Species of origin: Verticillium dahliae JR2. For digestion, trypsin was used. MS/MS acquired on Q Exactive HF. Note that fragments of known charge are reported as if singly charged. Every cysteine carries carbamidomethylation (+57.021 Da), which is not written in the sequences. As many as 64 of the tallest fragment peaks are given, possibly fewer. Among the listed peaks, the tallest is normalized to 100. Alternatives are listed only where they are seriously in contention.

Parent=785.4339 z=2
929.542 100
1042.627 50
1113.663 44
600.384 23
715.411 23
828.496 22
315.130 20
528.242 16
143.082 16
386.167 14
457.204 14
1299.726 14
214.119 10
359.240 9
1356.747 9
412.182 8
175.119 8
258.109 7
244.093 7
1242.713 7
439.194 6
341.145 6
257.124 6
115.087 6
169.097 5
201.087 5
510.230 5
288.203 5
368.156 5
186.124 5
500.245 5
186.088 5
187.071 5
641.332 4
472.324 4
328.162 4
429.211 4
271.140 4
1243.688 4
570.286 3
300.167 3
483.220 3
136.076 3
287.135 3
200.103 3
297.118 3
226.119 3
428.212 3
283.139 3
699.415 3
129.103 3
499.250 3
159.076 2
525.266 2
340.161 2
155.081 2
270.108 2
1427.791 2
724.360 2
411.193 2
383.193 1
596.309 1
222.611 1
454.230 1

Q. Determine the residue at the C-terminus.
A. Arginine, written R.

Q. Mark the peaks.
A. a2+ at 115.087, b2+ at 143.082, int(GE-CO) at 159.076, y1+ at 175.119, int(AGG) at 186.088, a3+ at 186.124, int(GE) at 187.071, int(AAG) at 200.103, int(EA) at 201.087, b3+ at 214.119, int(DQ) at 244.093, int(AAGG) at 257.124, int(GEA) at 258.109, b4+ at 271.140, y2+ at 288.203, a5+ at 300.167, int(AGGE) at 315.130, b5+ at 328.162, y3+ at 359.240, int(DQLA) at 428.212, a6+ at 429.211, b6-H2O+ at 439.194, b6+ at 457.204, y4+ at 472.324, a7+ at 500.245, b7-H2O+ at 510.230, b7+ at 528.242, y5+ at 600.384, b8+ at 641.332, y6+ at 715.411, b9-H2O+ at 724.360, y7+ at 828.496, y8+ at 929.542, y9+ at 1042.627, y10+ at 1113.663, y11+ at 1242.713, y12+ at 1299.726, y13+ at 1356.747, y14+ at 1427.791

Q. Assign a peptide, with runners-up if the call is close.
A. AAAGGEAITLDQLALR
Conf.: very high

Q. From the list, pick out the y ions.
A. y1, y2, y3, y4, y5, y6, y7, y8, y9, y10, y11, y12, y13 and y14.